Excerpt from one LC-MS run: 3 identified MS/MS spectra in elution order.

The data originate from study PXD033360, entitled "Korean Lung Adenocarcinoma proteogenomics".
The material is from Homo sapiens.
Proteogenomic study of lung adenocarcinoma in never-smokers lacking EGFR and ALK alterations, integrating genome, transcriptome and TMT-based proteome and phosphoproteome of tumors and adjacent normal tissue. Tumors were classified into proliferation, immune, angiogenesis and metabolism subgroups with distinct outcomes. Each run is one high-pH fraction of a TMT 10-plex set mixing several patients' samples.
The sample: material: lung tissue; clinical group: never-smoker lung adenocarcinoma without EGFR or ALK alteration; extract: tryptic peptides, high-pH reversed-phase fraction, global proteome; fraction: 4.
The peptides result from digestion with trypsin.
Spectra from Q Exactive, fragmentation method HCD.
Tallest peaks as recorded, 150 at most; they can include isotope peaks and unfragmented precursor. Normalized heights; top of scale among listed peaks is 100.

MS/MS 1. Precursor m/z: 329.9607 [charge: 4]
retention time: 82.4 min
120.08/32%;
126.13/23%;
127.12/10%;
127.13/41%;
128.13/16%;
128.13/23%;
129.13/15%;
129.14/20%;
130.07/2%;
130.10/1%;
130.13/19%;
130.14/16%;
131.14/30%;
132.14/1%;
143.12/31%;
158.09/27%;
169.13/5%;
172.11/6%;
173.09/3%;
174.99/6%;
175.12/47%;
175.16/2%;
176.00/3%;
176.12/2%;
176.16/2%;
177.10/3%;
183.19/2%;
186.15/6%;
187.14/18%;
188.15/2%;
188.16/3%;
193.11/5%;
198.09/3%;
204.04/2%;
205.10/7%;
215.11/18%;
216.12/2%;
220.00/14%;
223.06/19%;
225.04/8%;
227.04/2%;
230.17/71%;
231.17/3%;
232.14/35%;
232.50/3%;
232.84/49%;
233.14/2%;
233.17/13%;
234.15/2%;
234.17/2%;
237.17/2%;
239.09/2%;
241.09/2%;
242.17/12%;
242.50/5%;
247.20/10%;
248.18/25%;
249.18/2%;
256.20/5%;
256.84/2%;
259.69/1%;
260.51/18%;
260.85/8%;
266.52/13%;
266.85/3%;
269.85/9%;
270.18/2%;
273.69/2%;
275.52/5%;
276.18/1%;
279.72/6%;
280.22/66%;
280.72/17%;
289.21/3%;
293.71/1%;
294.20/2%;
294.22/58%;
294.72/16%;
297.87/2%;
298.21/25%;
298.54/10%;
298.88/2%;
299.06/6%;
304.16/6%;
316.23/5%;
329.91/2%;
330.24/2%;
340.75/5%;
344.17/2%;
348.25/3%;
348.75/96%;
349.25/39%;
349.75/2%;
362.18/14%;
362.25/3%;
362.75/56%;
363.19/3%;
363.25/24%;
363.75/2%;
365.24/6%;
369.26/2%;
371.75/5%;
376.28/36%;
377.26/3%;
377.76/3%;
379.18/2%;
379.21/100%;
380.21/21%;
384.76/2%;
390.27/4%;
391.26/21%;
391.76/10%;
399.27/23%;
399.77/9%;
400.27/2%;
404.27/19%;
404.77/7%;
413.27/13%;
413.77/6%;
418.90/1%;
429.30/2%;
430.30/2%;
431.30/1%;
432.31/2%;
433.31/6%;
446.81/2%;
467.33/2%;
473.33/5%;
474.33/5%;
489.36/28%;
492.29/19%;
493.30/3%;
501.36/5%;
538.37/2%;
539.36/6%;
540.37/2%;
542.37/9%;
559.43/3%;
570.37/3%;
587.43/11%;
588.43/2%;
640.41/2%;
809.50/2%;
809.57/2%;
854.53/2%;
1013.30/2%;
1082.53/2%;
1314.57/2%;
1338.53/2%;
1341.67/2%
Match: (tmt)-K(tmt)HTIFGR
Chance of being right: 99%
Monoisotopic mass: 1315.8130 Da
Explained intensity: 49%
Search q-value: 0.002
Fragment ions: y3 379.21, tag ion 230.17, b1++ 294.22, b2++ 362.75, y1 175.12, tag reporter 127.13, y2 232.14, Imm-F 120.08, tag reporter 131.14, y1-NH3 158.09, b2++ isotope 363.25, tag reporter 126.13, tag reporter 128.13, y3 isotope 380.21, tag reporter 129.14, tag reporter 130.13, b3-H2O++ 404.27, y4 492.29, y2-NH3 215.11, b1++ isotope 294.72, tag reporter 128.13, tag reporter 130.14, tag reporter 129.13, y3-NH3 362.18, b3++ 413.27, b2+++ 242.17, b1 587.43, tag reporter 127.12, b3-H2O++ isotope 404.77, b3++ isotope 413.77, b2+++ isotope 242.50, tag ion isotope 231.17, y3-NH3 isotope 363.19, y4 isotope 493.30, a1 559.43, y2 isotope 233.14, b1 isotope 588.43, y2-NH3 isotope 216.12, b2++ 2nd isotope 363.75, y1 isotope 176.12, tag reporter isotope 132.14

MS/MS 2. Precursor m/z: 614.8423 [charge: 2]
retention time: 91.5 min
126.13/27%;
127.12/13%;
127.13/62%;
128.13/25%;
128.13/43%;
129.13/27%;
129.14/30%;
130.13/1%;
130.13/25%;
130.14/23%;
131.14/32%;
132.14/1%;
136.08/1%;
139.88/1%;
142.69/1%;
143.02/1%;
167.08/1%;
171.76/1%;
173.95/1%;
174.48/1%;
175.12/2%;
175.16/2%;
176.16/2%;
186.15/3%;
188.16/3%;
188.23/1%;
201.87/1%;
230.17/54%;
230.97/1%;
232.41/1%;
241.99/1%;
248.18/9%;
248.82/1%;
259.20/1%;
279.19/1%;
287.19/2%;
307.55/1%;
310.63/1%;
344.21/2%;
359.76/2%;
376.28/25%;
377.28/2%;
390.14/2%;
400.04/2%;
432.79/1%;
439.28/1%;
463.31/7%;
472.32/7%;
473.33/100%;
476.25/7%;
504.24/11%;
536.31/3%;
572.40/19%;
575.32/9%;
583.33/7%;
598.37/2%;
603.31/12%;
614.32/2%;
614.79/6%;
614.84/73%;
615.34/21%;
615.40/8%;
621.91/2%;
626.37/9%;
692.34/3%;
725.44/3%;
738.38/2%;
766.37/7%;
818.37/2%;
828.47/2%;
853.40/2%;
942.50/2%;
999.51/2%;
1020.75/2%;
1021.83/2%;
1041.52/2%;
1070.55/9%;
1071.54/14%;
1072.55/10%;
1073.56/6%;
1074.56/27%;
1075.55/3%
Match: (tmt)-GGC(cam)VYSK(tmt)
Chance of being right: 99%
Monoisotopic mass: 1227.6687 Da
Explained intensity: 66%
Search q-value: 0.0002
Protein match: Histone-lysine N-methyltransferase EHMT2 (EHMT2, Q96KQ7)
Location: 741-747
Fragment ions: prec++ 614.84, tag reporter 127.13, tag ion 230.17, tag reporter 128.13, tag reporter 131.14, tag reporter 129.14, tag reporter 126.13, tag reporter 129.13, y1 376.28, tag reporter 130.13, tag reporter 128.13, tag reporter 130.14, prec++ isotope 615.34, tag reporter 127.12, b4 603.31, b3 504.24, y3 626.37, a4 575.32, y2 463.31, a3 476.25, b5 766.37, y4 725.44, y6 942.50, b1 287.19, a5 738.38, b6 853.40, y1 isotope 377.28, b2 344.21, tag reporter 130.13, a1 259.20, Imm-Y 136.08, tag reporter isotope 132.14

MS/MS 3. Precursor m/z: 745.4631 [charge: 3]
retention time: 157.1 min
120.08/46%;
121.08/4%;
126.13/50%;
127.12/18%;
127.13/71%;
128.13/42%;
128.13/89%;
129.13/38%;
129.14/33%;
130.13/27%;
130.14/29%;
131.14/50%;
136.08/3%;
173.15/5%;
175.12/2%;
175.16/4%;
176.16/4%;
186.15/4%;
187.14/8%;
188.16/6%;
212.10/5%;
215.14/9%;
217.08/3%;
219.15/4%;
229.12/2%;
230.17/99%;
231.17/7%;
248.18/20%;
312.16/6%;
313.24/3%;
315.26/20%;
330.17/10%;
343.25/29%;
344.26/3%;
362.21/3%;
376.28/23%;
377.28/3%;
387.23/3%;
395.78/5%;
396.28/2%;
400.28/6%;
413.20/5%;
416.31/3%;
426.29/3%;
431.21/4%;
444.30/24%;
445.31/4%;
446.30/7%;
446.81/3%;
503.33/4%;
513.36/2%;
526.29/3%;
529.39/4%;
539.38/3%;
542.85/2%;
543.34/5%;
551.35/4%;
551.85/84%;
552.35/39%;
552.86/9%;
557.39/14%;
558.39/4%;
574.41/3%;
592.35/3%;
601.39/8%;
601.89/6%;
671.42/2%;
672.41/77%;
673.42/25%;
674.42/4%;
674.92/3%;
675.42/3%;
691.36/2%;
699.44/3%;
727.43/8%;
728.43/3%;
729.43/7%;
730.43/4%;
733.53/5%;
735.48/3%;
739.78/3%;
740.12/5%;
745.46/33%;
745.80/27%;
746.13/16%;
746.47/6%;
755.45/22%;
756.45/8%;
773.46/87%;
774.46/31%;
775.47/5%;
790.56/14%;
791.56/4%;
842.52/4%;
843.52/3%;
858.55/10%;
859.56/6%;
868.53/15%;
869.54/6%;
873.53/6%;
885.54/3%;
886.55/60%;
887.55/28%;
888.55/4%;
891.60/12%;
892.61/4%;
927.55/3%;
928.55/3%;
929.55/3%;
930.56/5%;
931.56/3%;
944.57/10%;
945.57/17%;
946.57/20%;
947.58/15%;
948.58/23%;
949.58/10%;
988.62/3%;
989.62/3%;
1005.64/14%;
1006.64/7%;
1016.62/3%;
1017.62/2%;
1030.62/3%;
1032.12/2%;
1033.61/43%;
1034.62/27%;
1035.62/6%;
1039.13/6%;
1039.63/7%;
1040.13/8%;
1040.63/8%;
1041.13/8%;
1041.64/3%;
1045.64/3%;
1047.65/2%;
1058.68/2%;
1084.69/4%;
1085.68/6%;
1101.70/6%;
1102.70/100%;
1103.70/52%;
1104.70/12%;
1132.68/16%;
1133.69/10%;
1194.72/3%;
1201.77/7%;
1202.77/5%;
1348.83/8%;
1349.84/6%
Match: (tmt)-LTLDTIFVPNTGK(tmt)K(tmt)
Chance of being right: 99%
Monoisotopic mass: 2233.3654 Da
Explained intensity: 86%
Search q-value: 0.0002
Protein match: Non-selective voltage-gated ion channel VDAC3 (VDAC3, Q9Y277)
Location: 97-110
Fragment ions: y6 1102.70, tag ion 230.17, tag reporter 128.13, b5 773.46, y6++ 551.85, b4 672.41, tag reporter 127.13, b6 886.55, y6 isotope 1103.70, tag reporter 126.13, tag reporter 131.14, Imm-F 120.08, b7 1033.61, tag reporter 128.13, y6++ isotope 552.35, tag reporter 129.13, prec+++ 745.46, tag reporter 129.14, b5 isotope 774.46, b1 343.25, tag reporter 130.14, b6 isotope 887.55, prec+++ isotope 745.80, tag reporter 130.13, b7 isotope 1034.62, b4 isotope 673.42, b2 444.30, y1 376.28, b5-H2O 755.45, y13++ 946.57, a1 315.26, tag reporter 127.12, prec+++ 2nd isotope 746.13, b8 1132.68, b6-H2O 868.53, y3 790.56, b3 557.39, y6 2nd isotope 1104.70, y4 891.60, a6 858.55, b8 isotope 1133.69, int TLD 330.17, int TL 215.14, y6++ 2nd isotope 552.86, int TL-CO 187.14, int PNTGK(tmt) 727.43, y7++ 601.39, y8 1348.83, b5-H2O isotope 756.45, y7 1201.77, y4++ 446.30, tag ion isotope 231.17, b6-H2O isotope 869.54, y8 isotope 1349.84, b7 2nd isotope 1035.62, int TLD-H2O 312.16, y7++ isotope 601.89, prec+++ 3rd isotope 746.47, y6-NH3 1085.68, a6 isotope 859.56, y7 isotope 1202.77, y6-NH3++ 543.34, b5 2nd isotope 775.47, int PN 212.10, y3++ 395.78, y2 733.53, prec-NH3+++ isotope 740.12, a3 529.39, b2 isotope 445.31, b6 2nd isotope 888.55, y6-H2O 1084.69, int TLDT 431.21, b4 2nd isotope 674.42, y4 isotope 892.61, y3 isotope 791.56, Imm-F isotope 121.08, y5++ 503.33, b3 isotope 558.39, b4 3rd isotope 675.42, y4++ isotope 446.81, prec-NH3+++ 739.78, y1 isotope 377.28, a2 416.31, b1 isotope 344.26, int TIF 362.21, y5-NH3 isotope 989.62, b3-H2O 539.38, int DT 217.08, y5-NH3 988.62, int PNTGK(tmt) isotope 728.43, b2-H2O 426.29, int LD 229.12, y6-H2O++ 542.85, y3++ isotope 396.28